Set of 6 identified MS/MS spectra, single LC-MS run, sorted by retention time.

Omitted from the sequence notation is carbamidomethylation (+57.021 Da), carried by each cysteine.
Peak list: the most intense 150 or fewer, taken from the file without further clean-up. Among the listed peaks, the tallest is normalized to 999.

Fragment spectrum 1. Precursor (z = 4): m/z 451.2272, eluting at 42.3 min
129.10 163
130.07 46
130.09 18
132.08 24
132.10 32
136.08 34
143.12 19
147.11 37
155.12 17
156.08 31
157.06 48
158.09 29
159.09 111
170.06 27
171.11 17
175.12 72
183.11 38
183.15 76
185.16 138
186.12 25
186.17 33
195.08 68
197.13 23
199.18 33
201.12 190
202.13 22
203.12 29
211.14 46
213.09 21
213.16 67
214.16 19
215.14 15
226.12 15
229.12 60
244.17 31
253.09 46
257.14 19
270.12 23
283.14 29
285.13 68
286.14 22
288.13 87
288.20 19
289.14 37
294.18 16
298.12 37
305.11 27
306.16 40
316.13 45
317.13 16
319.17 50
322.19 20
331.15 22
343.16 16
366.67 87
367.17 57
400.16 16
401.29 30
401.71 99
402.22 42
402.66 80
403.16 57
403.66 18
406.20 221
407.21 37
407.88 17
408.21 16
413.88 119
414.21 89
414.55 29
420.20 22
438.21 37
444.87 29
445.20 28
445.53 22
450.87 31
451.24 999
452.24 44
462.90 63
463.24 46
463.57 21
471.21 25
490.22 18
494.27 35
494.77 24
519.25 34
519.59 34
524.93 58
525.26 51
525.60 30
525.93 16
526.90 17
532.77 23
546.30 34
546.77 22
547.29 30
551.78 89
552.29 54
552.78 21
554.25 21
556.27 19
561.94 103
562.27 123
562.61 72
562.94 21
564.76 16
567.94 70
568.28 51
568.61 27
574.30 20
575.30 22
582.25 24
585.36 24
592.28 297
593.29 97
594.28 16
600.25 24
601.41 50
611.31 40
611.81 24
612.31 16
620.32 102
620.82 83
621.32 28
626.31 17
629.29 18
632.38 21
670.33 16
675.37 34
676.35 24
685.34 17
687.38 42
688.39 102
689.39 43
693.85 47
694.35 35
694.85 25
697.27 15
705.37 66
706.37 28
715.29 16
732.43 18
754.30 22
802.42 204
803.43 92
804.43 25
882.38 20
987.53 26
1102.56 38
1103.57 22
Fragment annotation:
  158.09 y1-NH3
  159.09 W immonium
  175.12 y1
  183.15 internal-PL-CO
  186.12 internal-GK
  201.12 a2
  202.13 a2 13C
  211.14 internal-PL
  229.12 b2
  253.09 internal-HN[+0.9840]
  257.14 internal-FH-CO
  285.13 internal-FH
  286.14 internal-FH 13C
  288.13 y5-NH3²⁺
  298.12 internal-EW-H2O
  316.13 internal-EW
  317.13 internal-EW 13C
  319.17 y3
  400.16 internal-FHN[+0.9840]
  401.71 y7²⁺
  402.22 y7²⁺ 13C
  406.20 y4
  407.21 y4 13C
  408.21 y4 13C2
  413.88 y11³⁺
  414.21 y11³⁺ 13C
  414.55 y11³⁺ 13C2
  438.21 internal-HN[+0.9840]GK
  462.90 y12³⁺
  463.24 y12³⁺ 13C
  471.21 internal-WFH
  494.27 y9²⁺
  494.77 y9²⁺ 13C
  524.93 y13³⁺
  525.26 y13³⁺ 13C
  525.60 y13³⁺ 13C2
  525.93 y13³⁺ 13C3
  551.78 y10²⁺
  552.29 y10²⁺ 13C
  562.27 b4
  567.94 y14³⁺
  568.28 y14³⁺ 13C
  568.61 y14³⁺ 13C2
  592.28 y5
  593.29 y5 13C
  600.25 internal-EWFH
  611.31 y11-H2O²⁺
  611.81 y11-H2O²⁺ 13C
  612.31 y11-H2O²⁺ 13C2
  620.32 y11²⁺
  620.82 y11²⁺ 13C
  621.32 y11²⁺ 13C2
  685.34 y12-NH3²⁺
  693.85 y12²⁺
  694.35 y12²⁺ 13C
  705.37 y6
  706.37 y6 13C
  802.42 y7
  803.43 y7 13C
  804.43 y7 13C2
  987.53 y9
  1102.56 y10
  1103.57 y10 13C
Proposed peptide: VEWFHN[+0.9840]GKPLWSGSR with an M+1 precursor
Probability correct: 90%
Molecular formula: C84H117N23O22 | Theoretical neutral mass: 1799.8744 Da | Explained intensity: 49% | Protein's organism: Psylliodes chrysocephalus | Measured neutral mass: 1800.880 Da (M+1 peak)

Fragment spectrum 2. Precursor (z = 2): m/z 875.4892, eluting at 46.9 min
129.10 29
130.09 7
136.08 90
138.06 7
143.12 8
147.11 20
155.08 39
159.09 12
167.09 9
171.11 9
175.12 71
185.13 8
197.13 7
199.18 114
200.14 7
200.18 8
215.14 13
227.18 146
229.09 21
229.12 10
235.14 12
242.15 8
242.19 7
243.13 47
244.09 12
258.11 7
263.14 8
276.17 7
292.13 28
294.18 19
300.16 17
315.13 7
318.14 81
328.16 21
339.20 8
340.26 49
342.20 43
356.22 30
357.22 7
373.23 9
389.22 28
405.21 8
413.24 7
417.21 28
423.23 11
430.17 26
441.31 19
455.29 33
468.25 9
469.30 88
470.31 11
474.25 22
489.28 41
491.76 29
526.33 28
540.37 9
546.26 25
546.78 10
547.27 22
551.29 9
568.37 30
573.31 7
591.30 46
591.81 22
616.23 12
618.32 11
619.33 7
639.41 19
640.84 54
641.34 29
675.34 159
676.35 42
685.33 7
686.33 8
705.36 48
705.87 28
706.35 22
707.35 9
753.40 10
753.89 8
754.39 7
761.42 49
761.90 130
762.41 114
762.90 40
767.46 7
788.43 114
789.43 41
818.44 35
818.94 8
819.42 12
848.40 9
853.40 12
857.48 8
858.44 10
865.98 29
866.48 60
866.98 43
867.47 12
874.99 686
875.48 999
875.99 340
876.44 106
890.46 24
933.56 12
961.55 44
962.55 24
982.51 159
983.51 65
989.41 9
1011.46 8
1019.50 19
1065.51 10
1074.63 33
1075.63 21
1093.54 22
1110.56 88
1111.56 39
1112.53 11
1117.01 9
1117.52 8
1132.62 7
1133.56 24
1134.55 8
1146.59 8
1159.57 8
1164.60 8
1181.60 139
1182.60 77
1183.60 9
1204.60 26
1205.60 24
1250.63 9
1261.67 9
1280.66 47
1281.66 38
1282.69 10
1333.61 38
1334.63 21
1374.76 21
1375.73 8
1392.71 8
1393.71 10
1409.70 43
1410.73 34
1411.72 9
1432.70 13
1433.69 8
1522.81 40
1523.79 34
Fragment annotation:
  129.10 y1-H2O
  130.09 y1-NH3
  147.11 y1
  199.18 a2
  200.18 a2 13C
  227.18 b2
  340.26 b3
  342.20 internal-LEV
  356.22 internal-ILE
  357.22 internal-ILE 13C
  405.21 internal-EFK
  441.31 a4
  455.29 internal-ILEV
  469.30 b4
  470.31 b4 13C
  540.37 a5
  568.37 b5
  591.30 y10²⁺
  591.81 y10²⁺ 13C
  640.84 y11²⁺
  641.34 y11²⁺ 13C
  705.36 y12²⁺
  705.87 y12²⁺ 13C
  761.42 y6-H2O
  761.90 y13²⁺
  762.41 y13²⁺ 13C
  818.44 y14²⁺
  818.94 y14²⁺ 13C
  865.98 precursor-H2O²⁺
  866.48 precursor-NH3²⁺
  866.98 precursor-NH3²⁺ 13C
  874.99 precursor²⁺
  875.48 precursor²⁺ 13C
  875.99 precursor²⁺ 13C2
  1181.60 y10
  1182.60 y10 13C
  1183.60 y10 13C2
  1280.66 y11
  1281.66 y11 13C
  1374.76 b12
  1409.70 y12
  1522.81 y13
Proposed peptide: IILEVGGKCEFKEVK with an M+1 precursor
Probability correct: 99%
Molecular formula: C79H133N19O23S | Theoretical neutral mass: 1747.9542 Da | Explained intensity: 60% | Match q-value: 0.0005 | Protein's organism: Psylliodes chrysocephalus | Measured neutral mass: 1748.964 Da (M+1 peak)

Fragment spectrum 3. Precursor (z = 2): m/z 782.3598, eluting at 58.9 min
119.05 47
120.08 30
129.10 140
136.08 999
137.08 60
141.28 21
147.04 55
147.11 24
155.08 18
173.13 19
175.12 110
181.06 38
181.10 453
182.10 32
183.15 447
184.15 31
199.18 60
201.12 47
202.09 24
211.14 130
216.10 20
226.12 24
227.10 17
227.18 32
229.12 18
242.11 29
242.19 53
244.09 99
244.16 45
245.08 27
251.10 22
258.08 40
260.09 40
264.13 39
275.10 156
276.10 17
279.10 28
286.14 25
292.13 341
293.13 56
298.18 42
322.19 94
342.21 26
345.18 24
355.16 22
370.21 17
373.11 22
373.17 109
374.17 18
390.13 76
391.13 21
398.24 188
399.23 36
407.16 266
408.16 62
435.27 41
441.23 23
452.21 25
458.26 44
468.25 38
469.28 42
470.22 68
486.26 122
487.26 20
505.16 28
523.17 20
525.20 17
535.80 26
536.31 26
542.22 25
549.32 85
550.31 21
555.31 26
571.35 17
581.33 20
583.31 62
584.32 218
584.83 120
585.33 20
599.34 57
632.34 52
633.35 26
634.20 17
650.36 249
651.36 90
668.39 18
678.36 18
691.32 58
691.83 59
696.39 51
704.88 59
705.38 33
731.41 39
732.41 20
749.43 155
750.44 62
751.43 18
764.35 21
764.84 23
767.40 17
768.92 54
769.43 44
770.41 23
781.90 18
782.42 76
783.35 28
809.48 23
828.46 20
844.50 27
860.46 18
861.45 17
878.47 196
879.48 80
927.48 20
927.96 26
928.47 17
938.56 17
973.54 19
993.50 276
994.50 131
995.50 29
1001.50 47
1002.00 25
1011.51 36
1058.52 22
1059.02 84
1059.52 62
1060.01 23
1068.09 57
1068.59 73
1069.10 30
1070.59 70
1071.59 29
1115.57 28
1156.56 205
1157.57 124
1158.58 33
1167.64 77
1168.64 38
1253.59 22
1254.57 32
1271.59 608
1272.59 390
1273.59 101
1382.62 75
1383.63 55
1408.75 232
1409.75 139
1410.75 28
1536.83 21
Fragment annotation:
  120.08 F immonium
  136.08 Y immonium
  137.08 Y immonium 13C
  173.13 internal-VT-CO
  175.12 y1
  201.12 internal-VT
  216.10 internal-TN
  229.12 internal-EV
  244.09 internal-QD
  245.08 internal-DE
  251.10 internal-DY-CO
  264.13 a2
  275.10 b2-NH3
  276.10 b2-NH3 13C
  279.10 internal-DY
  292.13 b2
  293.13 b2 13C
  322.19 y2
  390.13 b3-NH3
  391.13 b3-NH3 13C
  407.16 b3
  408.16 b3 13C
  435.27 y3
  523.17 internal-DYDE
  549.32 y4
  550.31 y4 13C
  650.36 y5
  651.36 y5 13C
  691.32 y11-H2O²⁺
  691.83 y11-H2O²⁺ 13C
  749.43 y6
  750.44 y6 13C
  860.46 y7-H2O
  861.45 y7-NH3
  878.47 y7
  879.48 y7 13C
  993.50 y8
  994.50 y8 13C
  995.50 y8 13C2
  1156.56 y9
  1157.57 y9 13C
  1158.58 y9 13C2
  1253.59 y10-H2O
  1254.57 y10-NH3
  1271.59 y10
  1272.59 y10 13C
  1273.59 y10 13C2
  1382.62 y11-NH3
Proposed peptide: YQDYDEVTNLFR with an M+1 precursor
Probability correct: 99%
Molecular formula: C70H99N17O24 | Theoretical neutral mass: 1561.7049 Da | Explained intensity: 52% | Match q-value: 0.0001 | Protein's organism: Psylliodes chrysocephalus | Measured neutral mass: 1562.705 Da (M+1 peak)

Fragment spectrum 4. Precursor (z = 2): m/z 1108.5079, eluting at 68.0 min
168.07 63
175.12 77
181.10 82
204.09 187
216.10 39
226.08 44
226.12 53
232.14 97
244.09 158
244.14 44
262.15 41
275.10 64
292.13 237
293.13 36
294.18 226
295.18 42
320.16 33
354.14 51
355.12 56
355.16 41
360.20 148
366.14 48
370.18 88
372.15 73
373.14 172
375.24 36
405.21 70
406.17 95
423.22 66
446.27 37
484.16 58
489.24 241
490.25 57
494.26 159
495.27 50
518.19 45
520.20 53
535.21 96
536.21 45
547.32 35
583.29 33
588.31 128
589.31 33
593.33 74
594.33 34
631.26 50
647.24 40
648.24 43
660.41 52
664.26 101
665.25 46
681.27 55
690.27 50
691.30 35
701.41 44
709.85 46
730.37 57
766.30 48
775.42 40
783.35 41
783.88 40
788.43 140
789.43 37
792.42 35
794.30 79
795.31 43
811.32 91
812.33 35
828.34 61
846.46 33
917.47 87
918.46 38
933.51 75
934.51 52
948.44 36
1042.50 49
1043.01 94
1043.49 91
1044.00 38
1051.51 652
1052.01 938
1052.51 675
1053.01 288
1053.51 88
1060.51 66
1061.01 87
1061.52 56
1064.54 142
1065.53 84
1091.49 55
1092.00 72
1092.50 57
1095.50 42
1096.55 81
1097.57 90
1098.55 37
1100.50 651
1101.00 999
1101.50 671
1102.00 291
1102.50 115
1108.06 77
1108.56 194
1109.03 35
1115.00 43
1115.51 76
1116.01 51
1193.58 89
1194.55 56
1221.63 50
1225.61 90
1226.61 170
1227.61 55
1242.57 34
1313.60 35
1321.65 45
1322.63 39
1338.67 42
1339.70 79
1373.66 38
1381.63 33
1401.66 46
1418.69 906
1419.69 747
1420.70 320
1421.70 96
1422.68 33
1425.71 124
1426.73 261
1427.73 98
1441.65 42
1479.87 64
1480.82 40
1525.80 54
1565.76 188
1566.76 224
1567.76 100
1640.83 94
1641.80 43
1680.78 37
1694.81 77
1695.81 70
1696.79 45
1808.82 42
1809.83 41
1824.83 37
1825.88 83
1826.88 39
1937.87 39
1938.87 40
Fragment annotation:
  175.12 y1
  232.14 y2
  275.10 b2-NH3
  292.13 b2
  293.13 b2 13C
  354.14 internal-QNE-H2O
  355.16 internal-PQE
  360.20 y3
  372.15 internal-QNE
  406.17 b3
  489.24 y4
  518.19 b4-NH3
  535.21 b4
  588.31 y5
  589.31 y5 13C
  709.85 y12²⁺
  788.43 y7
  789.43 y7 13C
  917.47 y8
  1064.54 y9
  1065.53 y9 13C
  1193.58 y10
  1321.65 y11
  1401.66 y12-NH3
  1418.69 y12
  1419.69 y12 13C
  1420.70 y12 13C2
  1421.70 y12 13C3
  1565.76 y13
  1566.76 y13 13C
  1567.76 y13 13C2
  1680.78 y14
Proposed peptide: YQNEDFPQEFESLVEQGR with an M+1 precursor
Probability correct: 99%
Molecular formula: C97H139N25O35 | Theoretical neutral mass: 2213.9865 Da | Explained intensity: 28% | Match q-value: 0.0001 | Protein's organism: Psylliodes chrysocephalus | Measured neutral mass: 2215.001 Da (M+1 peak)

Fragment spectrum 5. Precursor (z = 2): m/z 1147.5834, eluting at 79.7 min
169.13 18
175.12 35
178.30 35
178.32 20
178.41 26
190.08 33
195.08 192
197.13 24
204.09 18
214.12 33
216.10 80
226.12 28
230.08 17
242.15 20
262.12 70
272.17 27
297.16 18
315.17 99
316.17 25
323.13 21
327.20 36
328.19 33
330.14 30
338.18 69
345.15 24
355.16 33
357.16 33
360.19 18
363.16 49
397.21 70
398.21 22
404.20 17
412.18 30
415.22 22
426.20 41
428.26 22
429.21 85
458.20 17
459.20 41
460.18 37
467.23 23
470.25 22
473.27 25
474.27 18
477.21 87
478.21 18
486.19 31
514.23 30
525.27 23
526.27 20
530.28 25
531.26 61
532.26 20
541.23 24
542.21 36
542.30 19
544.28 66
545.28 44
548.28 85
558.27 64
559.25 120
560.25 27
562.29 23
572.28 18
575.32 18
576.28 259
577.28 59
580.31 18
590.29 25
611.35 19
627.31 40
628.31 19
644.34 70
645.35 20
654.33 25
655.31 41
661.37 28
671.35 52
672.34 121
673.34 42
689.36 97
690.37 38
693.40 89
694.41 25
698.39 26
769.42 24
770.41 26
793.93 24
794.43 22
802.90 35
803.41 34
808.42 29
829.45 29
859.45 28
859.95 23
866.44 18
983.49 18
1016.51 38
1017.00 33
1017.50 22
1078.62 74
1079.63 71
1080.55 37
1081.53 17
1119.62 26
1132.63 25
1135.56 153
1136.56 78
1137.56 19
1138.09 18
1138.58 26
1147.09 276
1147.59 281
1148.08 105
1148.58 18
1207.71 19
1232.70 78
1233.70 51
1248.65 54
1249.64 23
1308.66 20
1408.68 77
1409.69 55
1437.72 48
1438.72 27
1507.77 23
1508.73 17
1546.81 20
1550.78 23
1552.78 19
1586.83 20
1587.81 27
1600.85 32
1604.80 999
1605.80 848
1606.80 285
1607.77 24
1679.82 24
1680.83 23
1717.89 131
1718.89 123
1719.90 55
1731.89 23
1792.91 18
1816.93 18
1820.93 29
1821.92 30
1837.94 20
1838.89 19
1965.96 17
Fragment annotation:
  169.13 internal-PV-CO
  175.12 y1
  197.13 internal-PV
  214.12 internal-NV
  216.10 internal-NT
  262.12 b2
  297.16 internal-TNV-H2O
  315.17 internal-TNV
  316.17 internal-TNV 13C
  327.20 internal-NVI
  330.14 internal-NTN
  338.18 y2
  345.15 b3-H2O
  357.16 internal-PVC
  363.16 b3
  429.21 internal-NTNV
  459.20 b4-H2O
  460.18 b4-NH3
  467.23 y3
  470.25 internal-IPVC
  477.21 b4
  478.21 b4 13C
  548.28 a5
  558.27 b5-H2O
  559.25 b5-NH3
  560.25 b5-NH3 13C
  576.28 b5
  577.28 b5 13C
  580.31 y4
  661.37 a6
  671.35 b6-H2O
  672.34 b6-NH3
  689.36 b6
  690.37 b6 13C
  693.40 y5
  802.90 y13²⁺
  803.41 y13²⁺ 13C
  808.42 y6
  859.45 y14²⁺
  859.95 y14²⁺ 13C
  1135.56 y9
  1136.56 y9 13C
  1248.65 y10
  1408.68 y11
  1409.69 y11 13C
  1604.80 y13
  1605.80 y13 13C
  1606.80 y13 13C2
  1717.89 y14
  1718.89 y14 13C
  1719.90 y14 13C2
Proposed peptide: FNTNVIPVCLPTEDLLEYR with an M+1 precursor
Probability correct: 99%
Molecular formula: C103H161N25O32S | Theoretical neutral mass: 2292.1460 Da | Explained intensity: 59% | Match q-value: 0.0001 | Protein's organism: Psylliodes chrysocephalus | Measured neutral mass: 2293.152 Da (M+1 peak)

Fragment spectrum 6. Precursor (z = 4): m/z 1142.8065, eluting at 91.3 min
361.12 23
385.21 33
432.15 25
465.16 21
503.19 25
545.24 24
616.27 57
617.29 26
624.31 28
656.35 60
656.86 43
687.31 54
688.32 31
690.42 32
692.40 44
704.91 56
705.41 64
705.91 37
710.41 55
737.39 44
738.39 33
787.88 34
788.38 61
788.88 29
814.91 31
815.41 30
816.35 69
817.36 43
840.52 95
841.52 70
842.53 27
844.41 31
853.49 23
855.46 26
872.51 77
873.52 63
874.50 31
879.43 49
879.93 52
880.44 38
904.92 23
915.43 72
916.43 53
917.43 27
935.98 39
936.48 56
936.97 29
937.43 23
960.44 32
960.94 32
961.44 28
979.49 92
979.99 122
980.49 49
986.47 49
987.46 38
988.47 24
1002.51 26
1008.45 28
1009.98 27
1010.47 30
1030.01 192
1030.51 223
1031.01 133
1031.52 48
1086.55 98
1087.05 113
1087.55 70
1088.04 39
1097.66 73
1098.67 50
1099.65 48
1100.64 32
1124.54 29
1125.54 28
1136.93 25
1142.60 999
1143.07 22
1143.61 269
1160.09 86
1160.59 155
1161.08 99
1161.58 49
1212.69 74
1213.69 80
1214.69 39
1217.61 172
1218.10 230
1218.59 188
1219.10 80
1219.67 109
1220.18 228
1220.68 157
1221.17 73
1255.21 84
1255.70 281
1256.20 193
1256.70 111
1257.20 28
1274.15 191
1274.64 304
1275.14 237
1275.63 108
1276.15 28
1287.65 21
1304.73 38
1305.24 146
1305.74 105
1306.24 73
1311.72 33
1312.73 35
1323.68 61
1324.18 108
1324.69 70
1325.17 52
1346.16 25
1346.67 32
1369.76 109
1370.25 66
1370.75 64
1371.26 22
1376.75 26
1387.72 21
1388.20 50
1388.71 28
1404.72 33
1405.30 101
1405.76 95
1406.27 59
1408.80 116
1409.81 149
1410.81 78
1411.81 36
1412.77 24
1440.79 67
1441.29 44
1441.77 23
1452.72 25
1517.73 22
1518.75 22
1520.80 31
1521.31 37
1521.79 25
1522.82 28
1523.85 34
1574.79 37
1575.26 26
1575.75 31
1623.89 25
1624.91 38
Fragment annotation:
  465.16 internal-YEGD
  624.31 y16³⁺
  656.35 y11²⁺
  656.86 y11²⁺ 13C
  692.40 b6-H2O
  710.41 b6
  814.91 y14²⁺
  815.41 y14²⁺ 13C
  855.46 b7-H2O
  879.43 y15²⁺
  879.93 y15²⁺ 13C
  880.44 y15²⁺ 13C2
  935.98 y16²⁺
  936.48 y16²⁺ 13C
  936.97 y16²⁺ 13C2
  960.44 b16²⁺
  960.94 b16²⁺ 13C
  961.44 b16²⁺ 13C2
  979.49 y17²⁺
  979.99 y17²⁺ 13C
  980.49 y17²⁺ 13C2
  1002.51 b8
  1009.98 b17²⁺
  1030.01 y18²⁺
  1030.51 y18²⁺ 13C
  1031.01 y18²⁺ 13C2
  1031.52 y18²⁺ 13C3
  1086.55 y19²⁺
  1087.05 y19²⁺ 13C
  1087.55 y19²⁺ 13C2
  1088.04 y19²⁺ 13C3
  1160.09 y20²⁺
  1160.59 y20²⁺ 13C
  1161.08 y20²⁺ 13C2
  1161.58 y20²⁺ 13C3
  1217.61 y21²⁺
  1218.10 y21²⁺ 13C
  1218.59 y21²⁺ 13C2
  1219.10 y21²⁺ 13C3
  1274.15 y22²⁺
  1274.64 y22²⁺ 13C
  1275.14 y22²⁺ 13C2
  1275.63 y22²⁺ 13C3
  1287.65 b11
  1311.72 y11
  1312.73 y11 13C
  1323.68 y23²⁺
  1324.18 y23²⁺ 13C
  1324.69 y23²⁺ 13C2
  1387.72 y24²⁺
Proposed peptide: EKEPIIYEGDLMDEEQVLDFLTSLEAMDLPDRIEEVNAR with an M+3 precursor
Probability correct: 85%
Lower-ranked matches: other (15%)
Molecular formula: C198H314N48O71S2 | Theoretical neutral mass: 4564.1877 Da | Explained intensity: 38% | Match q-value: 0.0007 | Protein's organism: Psylliodes chrysocephalus | Measured neutral mass: 4567.197 Da (M+3 peak)

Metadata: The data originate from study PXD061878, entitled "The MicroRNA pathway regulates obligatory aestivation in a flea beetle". organism=Psylliodes chrysocephalus. The study asks whether the microRNA pathway regulates obligatory summer dormancy (aestivation) in the cabbage stem flea beetle. Female adults fed dsRNA against Dicer-1 and Drosha, or control dsRNA against GFP, were sampled before aestivation (5 days) and during aestivation (15 days), with controls also at 30 days. Whole-body proteomes were compared by label-free quantification. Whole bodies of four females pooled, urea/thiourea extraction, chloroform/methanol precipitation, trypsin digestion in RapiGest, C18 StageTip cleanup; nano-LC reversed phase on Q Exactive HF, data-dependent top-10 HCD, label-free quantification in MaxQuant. Sample details: material: whole body, adult females (pool of 4). Protease for the digest: trypsin. MS/MS fragmentation: HCD.